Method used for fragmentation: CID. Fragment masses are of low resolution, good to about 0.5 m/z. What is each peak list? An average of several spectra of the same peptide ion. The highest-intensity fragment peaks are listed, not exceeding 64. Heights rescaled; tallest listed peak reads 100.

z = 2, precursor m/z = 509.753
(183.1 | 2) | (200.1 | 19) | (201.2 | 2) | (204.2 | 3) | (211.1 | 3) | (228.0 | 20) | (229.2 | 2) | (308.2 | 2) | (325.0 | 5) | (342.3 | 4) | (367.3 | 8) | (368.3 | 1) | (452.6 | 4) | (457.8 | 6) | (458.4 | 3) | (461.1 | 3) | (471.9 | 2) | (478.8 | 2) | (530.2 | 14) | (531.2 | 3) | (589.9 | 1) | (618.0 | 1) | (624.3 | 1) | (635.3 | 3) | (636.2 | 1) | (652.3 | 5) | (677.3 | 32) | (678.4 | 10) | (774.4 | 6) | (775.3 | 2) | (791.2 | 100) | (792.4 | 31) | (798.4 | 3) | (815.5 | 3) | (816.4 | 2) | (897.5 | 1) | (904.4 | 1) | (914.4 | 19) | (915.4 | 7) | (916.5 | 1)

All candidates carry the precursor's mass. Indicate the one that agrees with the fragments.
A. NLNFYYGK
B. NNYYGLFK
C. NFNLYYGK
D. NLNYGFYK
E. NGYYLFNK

(A)
Matching the b and y ions to the spectrum gives 11 for A, 3 for B, 7 for C, 6 for D and 3 for E.

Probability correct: 99%
Assignments:
m/z 200.1: a2
m/z 204.2: y2
m/z 211.1: b2-NH3
m/z 228.0: b2
m/z 325.0: b3-NH3
m/z 342.3: b3
m/z 367.3: y3
m/z 368.3: y3 iso1
m/z 530.2: y4
m/z 531.2: y4 iso1
m/z 635.3: b5-NH3
m/z 652.3: b5
m/z 677.3: y5
m/z 678.4: y5 iso1
m/z 774.4: y6-NH3
m/z 775.3: y6-NH3 iso1
m/z 791.2: y6
m/z 798.4: b6-NH3
m/z 815.5: b6
m/z 816.4: b6 iso1